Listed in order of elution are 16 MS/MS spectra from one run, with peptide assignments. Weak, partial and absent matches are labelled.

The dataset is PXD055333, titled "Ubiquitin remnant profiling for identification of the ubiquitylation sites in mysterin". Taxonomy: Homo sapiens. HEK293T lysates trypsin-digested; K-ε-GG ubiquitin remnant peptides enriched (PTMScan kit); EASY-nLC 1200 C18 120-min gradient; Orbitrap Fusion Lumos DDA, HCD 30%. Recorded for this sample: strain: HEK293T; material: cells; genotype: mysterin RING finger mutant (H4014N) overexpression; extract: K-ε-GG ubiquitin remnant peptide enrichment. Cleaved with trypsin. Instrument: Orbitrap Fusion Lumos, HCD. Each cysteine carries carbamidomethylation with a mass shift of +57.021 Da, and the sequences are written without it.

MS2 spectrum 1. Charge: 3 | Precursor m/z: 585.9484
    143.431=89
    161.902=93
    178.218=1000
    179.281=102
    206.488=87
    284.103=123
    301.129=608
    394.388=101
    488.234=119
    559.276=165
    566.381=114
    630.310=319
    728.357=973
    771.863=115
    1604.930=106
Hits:
  YHPDK[GG]NKEPGAEEK, 0.30
  YHPDKNK[GG]EPGAEEK, 0.25
What each peak is, assuming the first:
* 630.310 = y6
* 728.357 = y12²⁺
* 301.129 = b2

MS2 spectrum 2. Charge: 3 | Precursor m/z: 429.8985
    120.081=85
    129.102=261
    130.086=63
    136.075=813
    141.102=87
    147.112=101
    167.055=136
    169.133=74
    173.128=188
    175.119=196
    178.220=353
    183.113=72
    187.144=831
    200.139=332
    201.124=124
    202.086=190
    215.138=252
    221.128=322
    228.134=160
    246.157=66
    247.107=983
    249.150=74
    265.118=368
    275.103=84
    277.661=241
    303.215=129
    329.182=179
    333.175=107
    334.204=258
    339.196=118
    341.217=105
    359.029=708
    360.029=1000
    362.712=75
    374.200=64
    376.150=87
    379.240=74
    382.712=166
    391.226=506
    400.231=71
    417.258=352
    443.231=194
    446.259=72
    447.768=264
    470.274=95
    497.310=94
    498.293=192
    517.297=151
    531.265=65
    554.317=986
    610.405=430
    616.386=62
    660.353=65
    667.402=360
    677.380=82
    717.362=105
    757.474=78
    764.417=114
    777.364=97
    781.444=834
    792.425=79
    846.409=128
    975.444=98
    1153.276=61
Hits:
  EYTINIHK[GG]R, 0.99
Elemental formula: C56H90N18O17
Order taken from the database: E1-Y2
What each peak is:
* 175.119 = y1
* 417.258 = y2
* 554.317 = y3
* 277.661 = y3²⁺
* 667.402 = y4
* 334.204 = y4²⁺
* 781.444 = y5
* 391.226 = y5²⁺
* 447.768 = y6²⁺
* 498.293 = y7²⁺
* 400.231 = y2-NH3
* 764.417 = y5-NH3
* 382.712 = y5-NH3²⁺
* 275.103 = b2-H2O
* 376.150 = b3-H2O
* 265.118 = a2
* 329.182 = int. TIN
* 341.217 = int. INI
* 136.075 = imm(Y)

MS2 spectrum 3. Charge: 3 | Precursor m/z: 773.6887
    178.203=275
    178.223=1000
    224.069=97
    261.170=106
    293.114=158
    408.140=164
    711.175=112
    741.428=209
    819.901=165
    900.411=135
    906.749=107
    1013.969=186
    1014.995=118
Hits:
  YEDICPSTHNM[Oxidation]DVPNIK[GG]R, 0.60
What each peak is:
* 741.428 = y5
* 819.901 = y13²⁺
* 1013.969 = y16²⁺
* 293.114 = b2
* 408.140 = b3

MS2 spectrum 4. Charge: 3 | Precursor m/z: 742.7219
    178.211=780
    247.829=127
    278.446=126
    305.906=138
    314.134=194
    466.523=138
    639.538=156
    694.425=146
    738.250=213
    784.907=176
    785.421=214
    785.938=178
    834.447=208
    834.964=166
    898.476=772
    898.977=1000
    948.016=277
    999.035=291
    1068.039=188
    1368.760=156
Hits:
  ETTVGAVTVTHK[GG]QLTDFHK, 0.45
  ETTVGAVTVTHKQLTDFHK[GG], 0.10
What each peak is, assuming the first:
* 784.907 = y12²⁺
* 834.447 = y13²⁺
* 948.016 = y16²⁺
* 898.476 = b16²⁺
* 314.134 = b3-H2O
* 898.977 = b16²⁺ 13C

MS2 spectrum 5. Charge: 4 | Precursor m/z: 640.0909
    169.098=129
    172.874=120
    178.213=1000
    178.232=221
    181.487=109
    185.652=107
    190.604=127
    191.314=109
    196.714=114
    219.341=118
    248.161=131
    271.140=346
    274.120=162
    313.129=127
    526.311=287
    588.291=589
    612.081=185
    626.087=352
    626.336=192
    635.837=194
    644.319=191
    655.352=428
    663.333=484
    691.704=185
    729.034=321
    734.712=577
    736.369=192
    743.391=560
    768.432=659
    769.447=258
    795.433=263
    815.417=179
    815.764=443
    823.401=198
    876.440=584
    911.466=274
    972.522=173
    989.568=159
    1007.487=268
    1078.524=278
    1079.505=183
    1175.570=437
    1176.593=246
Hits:
  LK[GG]EENFFGPKEEVKLETHIR, 0.45
  LKEENFFGPKEEVK[GG]LETHIR, 0.25
  LKEENFFGPK[GG]EEVKLETHIR, 0.20
What each peak is, assuming the first:
* 526.311 = y4
* 655.352 = y5
* 768.432 = y6
* 972.522 = y16²⁺
* 691.704 = y17³⁺
* 734.712 = y18³⁺
* 815.417 = y19³⁺
* 1079.505 = b8
* 644.319 = b10-NH3²⁺
* 635.837 = parent-NH3⁴⁺

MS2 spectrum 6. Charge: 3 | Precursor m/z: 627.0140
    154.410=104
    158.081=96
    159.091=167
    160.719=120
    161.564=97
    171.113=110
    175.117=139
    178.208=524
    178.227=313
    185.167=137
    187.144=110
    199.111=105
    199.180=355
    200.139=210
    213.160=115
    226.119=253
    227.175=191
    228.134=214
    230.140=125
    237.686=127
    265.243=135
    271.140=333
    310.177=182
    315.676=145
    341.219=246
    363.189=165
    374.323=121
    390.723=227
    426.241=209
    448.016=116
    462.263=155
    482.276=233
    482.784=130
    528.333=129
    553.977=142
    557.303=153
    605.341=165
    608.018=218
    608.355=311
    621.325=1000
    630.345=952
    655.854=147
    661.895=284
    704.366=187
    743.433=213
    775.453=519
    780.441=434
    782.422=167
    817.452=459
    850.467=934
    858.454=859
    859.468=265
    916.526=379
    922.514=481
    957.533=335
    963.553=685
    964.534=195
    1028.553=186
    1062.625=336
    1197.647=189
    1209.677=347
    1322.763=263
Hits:
  K[GG]GVNLPGAAVDLPAVSEK, 0.90
Elemental formula: C82H139N23O27
Order taken from the database: K1-G7, P13-A14, S16-K18
What each peak is:
* 363.189 = y3
* 462.263 = y4
* 630.345 = y6
* 315.676 = y6²⁺
* 743.433 = y7
* 858.454 = y8
* 957.533 = y9
* 1028.553 = y10
* 780.441 = b7
* 390.723 = b7²⁺
* 426.241 = b8²⁺
* 922.514 = b9
* 608.355 = b5-H2O
* 226.119 = int. PGA
* 271.140 = int. GVN

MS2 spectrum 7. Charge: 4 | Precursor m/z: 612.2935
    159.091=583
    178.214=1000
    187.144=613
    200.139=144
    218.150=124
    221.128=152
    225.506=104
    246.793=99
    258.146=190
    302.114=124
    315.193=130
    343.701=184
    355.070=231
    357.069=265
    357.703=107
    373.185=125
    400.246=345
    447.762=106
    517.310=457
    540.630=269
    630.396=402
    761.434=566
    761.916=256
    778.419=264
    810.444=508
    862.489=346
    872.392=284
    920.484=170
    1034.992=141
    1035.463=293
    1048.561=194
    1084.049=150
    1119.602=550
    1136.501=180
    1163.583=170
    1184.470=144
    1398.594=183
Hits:
  TLNHQYDYTFDWTMLK[GG]QK, 0.99
Elemental formula: C111H160N28O33S
Order taken from the database: T1-D7, K16-K18
What each peak is:
* 517.310 = y3
* 630.396 = y4
* 761.434 = y5
* 862.489 = y6
* 1048.561 = y7
* 1163.583 = y8
* 872.392 = b7
* 1035.463 = b8
* 1136.501 = b9
* 1398.594 = b11
* 258.146 = y2-NH3
* 187.144 = a2
* 302.114 = int. DW
* 159.091 = imm(W)

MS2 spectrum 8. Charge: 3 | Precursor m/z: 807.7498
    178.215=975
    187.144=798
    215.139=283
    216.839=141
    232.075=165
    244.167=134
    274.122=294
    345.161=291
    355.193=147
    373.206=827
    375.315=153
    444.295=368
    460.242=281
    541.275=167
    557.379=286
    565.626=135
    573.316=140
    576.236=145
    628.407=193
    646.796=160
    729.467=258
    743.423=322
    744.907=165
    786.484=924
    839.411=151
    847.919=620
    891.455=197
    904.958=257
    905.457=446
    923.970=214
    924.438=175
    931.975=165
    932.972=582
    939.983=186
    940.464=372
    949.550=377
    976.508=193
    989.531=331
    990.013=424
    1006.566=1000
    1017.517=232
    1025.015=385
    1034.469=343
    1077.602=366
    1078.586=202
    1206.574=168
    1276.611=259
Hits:
  TICAILENYQTEK[GG]GITVPEK, 0.90
Elemental formula: C105H173N27O36S
Order taken from the database: T1-I2, C3-I5, L6-Q10, T11-K13, G14-I15, T16-V17, P18-K20
What each peak is:
* 373.206 = y3
* 573.316 = y5
* 743.423 = y7
* 931.975 = y15²⁺
* 215.139 = b2
* 1206.574 = b10
* 1025.015 = b17²⁺
* 355.193 = y3-H2O
* 541.275 = b5-H2O
* 187.144 = a2

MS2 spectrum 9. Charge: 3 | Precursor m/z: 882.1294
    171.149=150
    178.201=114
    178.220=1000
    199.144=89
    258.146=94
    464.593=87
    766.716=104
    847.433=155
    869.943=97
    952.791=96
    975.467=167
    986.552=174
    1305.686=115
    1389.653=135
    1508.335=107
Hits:
  VVIQEMLK[GG]TVAQSQQLETNSQR, 0.60
What each peak is:
* 847.433 = y7
* 975.467 = y8
* 1389.653 = y12
* 199.144 = b2
* 171.149 = a2

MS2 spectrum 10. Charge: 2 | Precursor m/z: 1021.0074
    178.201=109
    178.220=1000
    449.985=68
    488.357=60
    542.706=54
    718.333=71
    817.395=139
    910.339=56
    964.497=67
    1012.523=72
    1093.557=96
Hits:
  IGLDFCK[GG]YLVLDEADR, 0.60
What each peak is:
* 718.333 = y6
* 817.395 = y7
* 1093.557 = y9

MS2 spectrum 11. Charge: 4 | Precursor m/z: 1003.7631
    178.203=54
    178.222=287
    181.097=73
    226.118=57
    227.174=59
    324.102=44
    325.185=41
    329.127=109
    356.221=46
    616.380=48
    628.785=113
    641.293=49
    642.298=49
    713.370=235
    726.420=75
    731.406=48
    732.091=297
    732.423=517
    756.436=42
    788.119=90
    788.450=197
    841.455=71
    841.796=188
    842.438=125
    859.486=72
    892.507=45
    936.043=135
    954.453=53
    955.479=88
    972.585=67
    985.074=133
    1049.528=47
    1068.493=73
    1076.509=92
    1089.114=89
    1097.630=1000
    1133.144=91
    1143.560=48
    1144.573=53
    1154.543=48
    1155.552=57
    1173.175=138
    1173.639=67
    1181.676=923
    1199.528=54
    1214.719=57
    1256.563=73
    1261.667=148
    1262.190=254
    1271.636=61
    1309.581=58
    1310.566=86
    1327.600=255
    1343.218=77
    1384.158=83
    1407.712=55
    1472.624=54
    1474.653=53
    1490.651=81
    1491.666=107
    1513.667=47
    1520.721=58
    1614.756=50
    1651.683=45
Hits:
  LLEGDGGPNTGGMGAYCPAPQVSNDLLLK[GG]IKDTVLQR, 0.98
Elemental formula: C172H283N49O57S2
Order taken from the database: G4-G7, P8-T10, P20-Q21, V22-L28, T33-R37
What each peak is:
* 616.380 = y5
* 731.406 = y6
* 859.486 = y7
* 972.585 = y8
* 1214.719 = y9
* 985.074 = y16²⁺
* 1097.630 = y18²⁺
* 732.091 = y18³⁺
* 1133.144 = y19²⁺
* 1181.676 = y20²⁺
* 788.119 = y20³⁺
* 1261.667 = y21²⁺
* 841.455 = y21³⁺
* 1343.218 = y22²⁺
* 227.174 = b2
* 356.221 = b3
* 642.298 = b7
* 954.453 = b10
* 1068.493 = b12
* 1199.528 = b13
* 1256.563 = b14
* 1327.600 = b15
* 1490.651 = b16
* 1520.721 = b29²⁺
* 1089.114 = y18-NH3²⁺
* 1173.175 = y20-NH3²⁺
* 1309.581 = b15-H2O
* 1310.566 = b15-NH3
* 1472.624 = b16-H2O
* 226.118 = int. PQ
* 324.102 = int. YC
* 325.185 = int. PQV
* 329.127 = int. CPA
* 732.423 = y18³⁺ 13C
* 788.450 = y20³⁺ 13C
* 841.796 = y21³⁺ 13C
* 1491.666 = b16 13C

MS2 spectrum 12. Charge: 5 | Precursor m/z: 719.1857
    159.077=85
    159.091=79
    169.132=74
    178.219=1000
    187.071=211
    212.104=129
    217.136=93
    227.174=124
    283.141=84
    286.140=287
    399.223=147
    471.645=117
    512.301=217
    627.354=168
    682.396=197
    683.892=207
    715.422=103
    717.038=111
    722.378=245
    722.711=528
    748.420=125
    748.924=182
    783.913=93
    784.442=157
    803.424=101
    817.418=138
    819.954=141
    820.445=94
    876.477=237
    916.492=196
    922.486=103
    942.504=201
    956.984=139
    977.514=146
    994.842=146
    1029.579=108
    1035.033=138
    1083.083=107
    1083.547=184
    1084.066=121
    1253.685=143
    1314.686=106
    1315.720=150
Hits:
  DAVLLVFANKQDLPNAMNAAEITDK[GG]LGLHSLR, 0.90
Elemental formula: C157H259N45O49S
Order taken from the database: D1-A2, V6-D12, P14-N15, A16-M17, N18-A20, T23-L26, G27-R32
What each peak is:
* 682.396 = y6
* 1253.685 = y10
* 627.354 = y10²⁺
* 683.892 = y11²⁺
* 748.420 = y12²⁺
* 876.477 = y15²⁺
* 977.514 = y17²⁺
* 722.378 = y19³⁺
* 187.071 = b2
* 286.140 = b3
* 399.223 = b4
* 512.301 = b5
* 1314.686 = b12
* 819.954 = b15²⁺
* 159.077 = a2
* 283.141 = int. PNA
* 722.711 = y19³⁺ 13C
* 748.924 = y12²⁺ 13C

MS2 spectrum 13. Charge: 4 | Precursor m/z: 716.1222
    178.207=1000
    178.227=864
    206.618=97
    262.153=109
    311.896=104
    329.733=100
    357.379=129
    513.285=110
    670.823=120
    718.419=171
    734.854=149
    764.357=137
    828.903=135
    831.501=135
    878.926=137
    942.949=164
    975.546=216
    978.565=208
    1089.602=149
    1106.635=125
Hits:
  KDPDMVKDIINEEEVQFLK[GG]TLSR, 0.90
Elemental formula: C124H205N33O42S
Order taken from the database: K1-E13, K19-L21, S22-R23
What each peak is:
* 262.153 = y2
* 718.419 = y5
* 831.501 = y6
* 978.565 = y7
* 1106.635 = y8
* 764.357 = b13²⁺
* 828.903 = b14²⁺
* 1089.602 = y8-NH3

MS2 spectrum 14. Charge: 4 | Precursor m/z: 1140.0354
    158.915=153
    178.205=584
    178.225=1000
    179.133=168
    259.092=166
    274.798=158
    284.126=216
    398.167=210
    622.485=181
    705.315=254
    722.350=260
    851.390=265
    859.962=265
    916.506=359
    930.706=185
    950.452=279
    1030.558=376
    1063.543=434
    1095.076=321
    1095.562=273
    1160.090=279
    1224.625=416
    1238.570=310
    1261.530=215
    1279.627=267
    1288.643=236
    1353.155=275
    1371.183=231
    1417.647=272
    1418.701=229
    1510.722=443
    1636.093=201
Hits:
  GPENPQVEVLSEEEGEEEEEEEDILSLAEEK[GG]YRPAALEK, 0.85
Elemental formula: C193H302N48O79
Order taken from the database: G1-E3, P5-V7, S11-E12, G15-E17, D23-I24, S26-K39
What each peak is:
* 859.962 = y14²⁺
* 916.506 = y15²⁺
* 1030.558 = y17²⁺
* 1095.076 = y18²⁺
* 1288.643 = y21²⁺
* 1353.155 = y22²⁺
* 1510.722 = y25²⁺
* 284.126 = b3
* 398.167 = b4
* 722.350 = b7
* 851.390 = b8
* 950.452 = b9
* 1063.543 = b10
* 1279.627 = b12
* 705.315 = b7-NH3
* 259.092 = int. EE

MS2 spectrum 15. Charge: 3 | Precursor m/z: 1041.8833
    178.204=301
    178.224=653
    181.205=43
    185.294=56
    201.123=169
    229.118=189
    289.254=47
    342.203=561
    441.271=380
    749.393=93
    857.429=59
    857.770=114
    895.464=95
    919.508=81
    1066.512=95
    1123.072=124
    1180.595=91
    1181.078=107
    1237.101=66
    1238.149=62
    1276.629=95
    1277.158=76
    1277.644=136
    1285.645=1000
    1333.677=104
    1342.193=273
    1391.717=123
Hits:
  DILVLPLDLTDTGSHEAATK[GG]AVLQEFGR, 0.90
Elemental formula: C137H223N37O46
Order taken from the database: D1-I2, T10-K20, A21-V22, L23-R28
What each peak is:
* 749.393 = y6
* 919.508 = y8
* 1066.512 = y19²⁺
* 1123.072 = y20²⁺
* 1180.595 = y21²⁺
* 1237.101 = y22²⁺
* 1285.645 = y23²⁺
* 1342.193 = y24²⁺
* 1391.717 = y25²⁺
* 229.118 = b2
* 342.203 = b3
* 441.271 = b4
* 1276.629 = y23-H2O²⁺
* 1277.158 = y23-NH3²⁺
* 1333.677 = y24-NH3²⁺
* 201.123 = a2

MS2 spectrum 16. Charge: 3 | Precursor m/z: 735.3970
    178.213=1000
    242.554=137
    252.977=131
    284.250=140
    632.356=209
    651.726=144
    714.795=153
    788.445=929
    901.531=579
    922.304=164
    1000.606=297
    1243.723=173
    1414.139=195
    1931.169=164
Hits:
  SENFEELLK[GG]VLGVNVMLR, 0.60
What each peak is:
* 632.356 = y5
* 788.445 = y7
* 901.531 = y8
* 1000.606 = y9